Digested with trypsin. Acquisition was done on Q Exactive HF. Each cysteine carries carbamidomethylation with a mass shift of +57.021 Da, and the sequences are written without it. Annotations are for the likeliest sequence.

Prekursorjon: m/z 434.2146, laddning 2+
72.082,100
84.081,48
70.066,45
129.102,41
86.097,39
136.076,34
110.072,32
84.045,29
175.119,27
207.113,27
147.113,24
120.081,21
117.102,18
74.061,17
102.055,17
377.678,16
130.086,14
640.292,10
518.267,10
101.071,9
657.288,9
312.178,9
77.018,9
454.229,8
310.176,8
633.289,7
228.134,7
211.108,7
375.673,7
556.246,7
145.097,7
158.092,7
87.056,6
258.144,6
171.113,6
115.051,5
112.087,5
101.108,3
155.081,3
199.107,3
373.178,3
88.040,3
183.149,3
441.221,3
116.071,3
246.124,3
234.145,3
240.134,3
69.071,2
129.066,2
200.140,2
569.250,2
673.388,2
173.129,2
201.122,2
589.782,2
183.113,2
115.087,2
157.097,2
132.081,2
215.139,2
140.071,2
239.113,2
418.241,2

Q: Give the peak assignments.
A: 147.113 (y(1) +K), 310.176 (y(2) +Y), 454.229 (y(4) +GS), 569.250 (y(5) +D), 640.292 (y(6) +A), 228.134 (b(2) +VQ), 129.102 (y(1)-H2O), 130.086 (y(1)-NH3), 375.673 (y(7)-H2O^2), 211.108 (b(2)-NH3), 200.140 (a(2)), 72.082 (V immonium), 84.045 (Q-NH3 immonium), 84.081 (K-NH3 immonium), 88.040 (D immonium), 101.071 (Q immonium), 101.108 (K immonium), 136.076 (Y immonium)

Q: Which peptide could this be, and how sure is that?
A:
  VQADGSYK: very high, 98%

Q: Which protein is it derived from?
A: Costars domain-containing protein (LOC100813695, I1KQX7), residues 20 to 27; it is shared, with other genes numbering 1.

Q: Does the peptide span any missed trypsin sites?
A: None present.

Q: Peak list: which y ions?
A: y1, y2, y4, y5 and y6.